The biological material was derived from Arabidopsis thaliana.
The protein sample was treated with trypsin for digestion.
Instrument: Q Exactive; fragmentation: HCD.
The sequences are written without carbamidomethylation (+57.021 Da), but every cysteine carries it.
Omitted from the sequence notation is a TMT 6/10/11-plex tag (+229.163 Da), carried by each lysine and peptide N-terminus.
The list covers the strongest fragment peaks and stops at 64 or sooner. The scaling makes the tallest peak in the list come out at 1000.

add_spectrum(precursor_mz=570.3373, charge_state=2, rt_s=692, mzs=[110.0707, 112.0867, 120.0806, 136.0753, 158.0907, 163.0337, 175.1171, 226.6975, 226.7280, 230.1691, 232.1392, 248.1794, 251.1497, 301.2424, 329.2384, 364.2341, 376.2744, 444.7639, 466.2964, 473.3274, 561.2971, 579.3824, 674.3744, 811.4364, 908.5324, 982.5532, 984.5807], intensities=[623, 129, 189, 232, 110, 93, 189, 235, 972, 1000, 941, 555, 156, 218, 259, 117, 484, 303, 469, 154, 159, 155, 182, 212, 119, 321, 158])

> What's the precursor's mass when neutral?
From (m/z − 1.00728) × 2 we get 1138.660 Da.

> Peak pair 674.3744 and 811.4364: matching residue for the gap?
The gap comes to 137.0620. The residue that fits is histidine (H), residue mass 137.0589.

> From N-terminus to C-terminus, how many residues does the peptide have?
A total of 8 residues.

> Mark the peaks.
m/z 110.0707: imm H
m/z 112.0867: imm R-NH3
m/z 158.0907: y1-NH3
m/z 175.1171: y1
m/z 230.1691: tag ion
m/z 232.1392: y2
m/z 251.1497: int. HI
m/z 301.2424: a1
m/z 329.2384: b1
m/z 364.2341: int. HIL
m/z 466.2964: b2
m/z 561.2971: y5
m/z 579.3824: b3
m/z 674.3744: y6
m/z 811.4364: y7
m/z 908.5324: b6

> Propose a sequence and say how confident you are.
{"VHILTDGR": "confident"}